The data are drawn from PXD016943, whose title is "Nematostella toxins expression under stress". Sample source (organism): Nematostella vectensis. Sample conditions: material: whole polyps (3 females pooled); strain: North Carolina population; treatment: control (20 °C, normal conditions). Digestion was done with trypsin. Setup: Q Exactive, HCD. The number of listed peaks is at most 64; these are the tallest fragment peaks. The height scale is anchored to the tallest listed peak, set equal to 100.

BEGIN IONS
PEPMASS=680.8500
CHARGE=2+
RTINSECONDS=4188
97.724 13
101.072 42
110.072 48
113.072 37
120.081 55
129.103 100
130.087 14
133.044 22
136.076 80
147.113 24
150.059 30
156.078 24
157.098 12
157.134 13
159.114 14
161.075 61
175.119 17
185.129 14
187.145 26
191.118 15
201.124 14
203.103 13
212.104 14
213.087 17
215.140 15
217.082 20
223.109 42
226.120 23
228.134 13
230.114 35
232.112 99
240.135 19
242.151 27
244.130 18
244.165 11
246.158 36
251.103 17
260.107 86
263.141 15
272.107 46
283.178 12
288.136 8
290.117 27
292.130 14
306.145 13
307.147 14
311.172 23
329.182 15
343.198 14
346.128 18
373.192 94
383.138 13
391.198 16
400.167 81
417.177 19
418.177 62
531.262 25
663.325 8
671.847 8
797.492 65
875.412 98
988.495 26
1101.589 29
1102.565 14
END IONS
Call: C[Carbamidomethyl]VLLPDETAASGK, 0.90
Modifications: carbamidomethylation on C1 | Elemental formula: C57H97N15O21S | Precursor error: +11.0 ppm | Explained intensity: 35% | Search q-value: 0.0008 | Measured neutral mass: 1359.685 Da | Order not shown by the fragments: C1-V2, P5-G12
Marked peaks:
- y1, 147.11
- y9, 875.41
- y10, 988.50
- y11, 1101.59
- b2, 260.11
- b3, 373.19
- y1-H2O, 129.10
- y1-NH3, 130.09
- a1, 133.04
- a2, 232.11
- int. AAS-H2O, 212.10
- int. TAA-H2O, 226.12
- int. AAS, 230.11
- int. TAA, 244.13